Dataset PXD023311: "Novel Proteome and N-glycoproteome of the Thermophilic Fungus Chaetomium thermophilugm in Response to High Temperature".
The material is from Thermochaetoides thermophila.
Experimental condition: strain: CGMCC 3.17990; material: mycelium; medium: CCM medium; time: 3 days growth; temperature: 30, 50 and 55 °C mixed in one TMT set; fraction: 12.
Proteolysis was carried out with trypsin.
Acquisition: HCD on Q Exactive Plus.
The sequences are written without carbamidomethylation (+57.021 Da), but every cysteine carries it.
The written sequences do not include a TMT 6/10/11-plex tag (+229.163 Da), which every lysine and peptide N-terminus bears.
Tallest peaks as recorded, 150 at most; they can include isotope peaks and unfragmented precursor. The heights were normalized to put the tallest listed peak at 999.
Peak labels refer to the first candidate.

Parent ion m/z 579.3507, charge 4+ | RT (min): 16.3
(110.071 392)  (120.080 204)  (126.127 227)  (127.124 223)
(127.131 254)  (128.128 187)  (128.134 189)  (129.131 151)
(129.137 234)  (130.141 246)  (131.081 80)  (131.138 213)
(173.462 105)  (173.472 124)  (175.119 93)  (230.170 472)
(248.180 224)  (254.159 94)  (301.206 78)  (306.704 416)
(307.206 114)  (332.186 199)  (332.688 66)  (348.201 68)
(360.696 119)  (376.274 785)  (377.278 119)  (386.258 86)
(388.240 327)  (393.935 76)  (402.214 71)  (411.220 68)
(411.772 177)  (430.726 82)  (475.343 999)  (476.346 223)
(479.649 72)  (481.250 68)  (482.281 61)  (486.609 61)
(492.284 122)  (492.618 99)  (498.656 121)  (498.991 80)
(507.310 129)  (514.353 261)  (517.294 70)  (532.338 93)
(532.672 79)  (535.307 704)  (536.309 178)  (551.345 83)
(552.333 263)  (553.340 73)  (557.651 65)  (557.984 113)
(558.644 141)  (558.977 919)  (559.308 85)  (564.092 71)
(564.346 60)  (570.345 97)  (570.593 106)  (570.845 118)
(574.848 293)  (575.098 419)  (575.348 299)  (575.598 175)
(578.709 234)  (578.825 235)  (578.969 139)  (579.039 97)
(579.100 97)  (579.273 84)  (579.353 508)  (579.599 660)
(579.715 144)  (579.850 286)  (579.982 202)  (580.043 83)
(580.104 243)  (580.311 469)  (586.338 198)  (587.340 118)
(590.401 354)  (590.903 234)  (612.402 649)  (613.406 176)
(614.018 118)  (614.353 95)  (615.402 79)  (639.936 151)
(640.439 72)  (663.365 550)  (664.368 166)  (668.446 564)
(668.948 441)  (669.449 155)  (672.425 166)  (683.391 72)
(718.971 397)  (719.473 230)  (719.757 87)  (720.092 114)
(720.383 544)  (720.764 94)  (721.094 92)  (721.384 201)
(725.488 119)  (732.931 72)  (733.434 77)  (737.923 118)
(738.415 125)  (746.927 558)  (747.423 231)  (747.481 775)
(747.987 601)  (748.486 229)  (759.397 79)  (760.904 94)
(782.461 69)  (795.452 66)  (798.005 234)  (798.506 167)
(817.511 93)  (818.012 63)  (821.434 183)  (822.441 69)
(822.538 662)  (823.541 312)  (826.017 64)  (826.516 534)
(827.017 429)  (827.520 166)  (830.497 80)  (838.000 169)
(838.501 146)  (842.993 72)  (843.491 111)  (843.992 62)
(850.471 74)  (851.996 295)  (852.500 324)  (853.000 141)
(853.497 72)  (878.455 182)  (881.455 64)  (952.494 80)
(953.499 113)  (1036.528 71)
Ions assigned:
376.274 → y_1+
475.343 → y_2+
612.402 → y_3+
306.704 → y_3++
725.488 → y_4+
822.538 → y_5+
411.772 → y_5++
590.401 → y_6++
393.935 → y_6+++
639.936 → y_7++
668.446 → y_8++
718.971 → y_9++
479.649 → y_9+++
747.481 → y_10++
498.656 → y_10+++
798.005 → y_11++
532.338 → y_11+++
826.516 → y_12++
551.345 → y_12+++
301.206 → b_1+
388.240 → b_2+
535.307 → b_3+
663.365 → b_4+
720.383 → b_5+
821.434 → b_6+
878.455 → b_7+
1036.528 → b_9+
746.927 → b_11++
795.452 → b_12++
851.996 → b_13++
614.018 → b_14+++
817.511 → y_12-H2O++
517.294 → b_3-H2O+
737.923 → b_11-H2O++
738.415 → b_11-NH3++
842.993 → b_13-H2O++
843.491 → b_13-NH3++
507.310 → a_3+
574.848 → p-H2O++++
575.098 → p-NH3++++
579.353 → p++++
348.201 → int. PIH
514.353 → int. GVK
615.402 → int. TGVK
110.071 → imm(H)
120.080 → imm(F)
230.170 → tag ion
126.127 → reporter ion
127.124 → reporter ion
127.131 → reporter ion
128.128 → reporter ion
128.134 → reporter ion
129.131 → reporter ion
129.137 → reporter ion
130.141 → reporter ion
131.138 → reporter ion
307.206 → y_3++ M+1
377.278 → y_1+ M+1
476.346 → y_2+ M+1
498.991 → y_10+++ M+1
532.672 → y_11+++ M+1
536.309 → b_3+ M+1
575.348 → p-NH3++++ M+1
575.598 → p-NH3++++ M+2
579.599 → p++++ M+1
579.850 → p++++ M+2
580.104 → p++++ M+3
590.903 → y_6++ M+1
613.406 → y_3+ M+1
614.353 → b_14+++ M+1
640.439 → y_7++ M+1
664.368 → b_4+ M+1
668.948 → y_8++ M+1
669.449 → y_8++ M+2
719.473 → y_9++ M+1
721.384 → b_5+ M+1
747.423 → b_11++ M+1
747.987 → y_10++ M+1
748.486 → y_10++ M+2
798.506 → y_11++ M+1
818.012 → y_12-H2O++ M+1
822.441 → b_6+ M+1
823.541 → y_5+ M+1
827.017 → y_12++ M+1
827.520 → y_12++ M+2
843.992 → b_13-NH3++ M+1
852.500 → b_13++ M+1
853.000 → b_13++ M+2
Leading candidate: ASFQGTGTGVKPIHVK
How sure: confident, 99%
Modifications: only the fixed ones; Formula: C97[13C]12H179N24[15N]3O27; Theoretical neutral mass: 2313.3777 Da; Matched intensity: 75%; Backbone bonds with an ion: 15 of 15; Protein: Zn(2)-C6 fungal-type domain-containing protein (CTHT_0050850, G0SD53); Observed mass: 2313.374 Da
Apparently also in the isolation window: LQDPVAADNVVAHR [z=3] - y_1+ 175.119, y_4+ 482.281, b_3+ 586.338, b_4+ 683.391, b_5+ 782.461, b_6+ 853.497, y_8+ 881.455, y_9+ 952.494